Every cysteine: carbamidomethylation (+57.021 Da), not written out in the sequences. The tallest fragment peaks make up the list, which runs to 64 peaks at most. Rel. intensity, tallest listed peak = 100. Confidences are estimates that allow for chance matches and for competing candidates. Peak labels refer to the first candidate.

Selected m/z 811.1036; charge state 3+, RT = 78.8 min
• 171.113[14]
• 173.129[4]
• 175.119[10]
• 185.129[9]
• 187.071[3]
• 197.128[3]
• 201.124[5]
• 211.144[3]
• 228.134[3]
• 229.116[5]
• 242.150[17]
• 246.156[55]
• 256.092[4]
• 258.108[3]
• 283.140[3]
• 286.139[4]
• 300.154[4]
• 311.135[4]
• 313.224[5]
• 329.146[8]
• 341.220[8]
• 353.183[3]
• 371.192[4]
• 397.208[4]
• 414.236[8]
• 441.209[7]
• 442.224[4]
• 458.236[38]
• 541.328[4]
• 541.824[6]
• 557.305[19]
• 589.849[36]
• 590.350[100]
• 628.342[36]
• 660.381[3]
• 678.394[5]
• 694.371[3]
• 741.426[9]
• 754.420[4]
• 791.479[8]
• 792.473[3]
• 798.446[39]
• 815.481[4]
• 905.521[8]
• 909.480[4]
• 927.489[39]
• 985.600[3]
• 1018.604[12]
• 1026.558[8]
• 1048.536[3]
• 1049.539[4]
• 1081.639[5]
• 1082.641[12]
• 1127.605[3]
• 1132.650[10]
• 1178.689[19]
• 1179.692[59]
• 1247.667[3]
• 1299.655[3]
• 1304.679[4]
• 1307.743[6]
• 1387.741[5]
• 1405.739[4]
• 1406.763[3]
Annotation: 171.113 -> b2 | 173.129 -> VT-CO internal | 175.119 -> y1 | 185.129 -> LA internal | 187.071 -> EG internal | 197.128 -> VP internal | 201.124 -> VT internal | 228.134 -> IN internal | 242.150 -> b3 | 246.156 -> y2 | 286.139 -> VEG internal | 300.154 -> EGL internal | 313.224 -> a4 | 341.220 -> b4 | 371.192 -> EGLA internal | 441.209 -> y4-NH3 | 458.236 -> y4 | 557.305 -> y5 | 628.342 -> y6 | 660.381 -> b7-H2O | 678.394 -> b7 | 694.371 -> b14-H2O 2+ | 741.426 -> y7 | 791.479 -> b8 | 798.446 -> y8 | 905.521 -> b9 | 909.480 -> y9-H2O | 927.489 -> y9 | 1018.604 -> b10 | 1026.558 -> y10 | 1127.605 -> y11 | 1132.650 -> b11 | 1247.667 -> b12 | 1299.655 -> y13 | 1387.741 -> b14-H2O | 1405.739 -> b14
Likeliest peptide: GLAVVTHINLNDGTVEGLAVPDAR [almost certain, 99%]
PTMs: none
Molecular formula: C105H175N31O35
Calculated monoisotopic mass: 2430.2867 Da
Mass error: +0.9 ppm
Bonds covered: 19 of 23
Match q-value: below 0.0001
Organism: Myxococcus xanthus
Observed mass: 2430.289 Da

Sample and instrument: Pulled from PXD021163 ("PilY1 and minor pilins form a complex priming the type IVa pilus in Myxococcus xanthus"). The sample is from Myxococcus xanthus DK 1622. Sample conditions: strain: DK1622 derivative. The peptides come from proteins digested with trypsin. Which instrument? Q Exactive.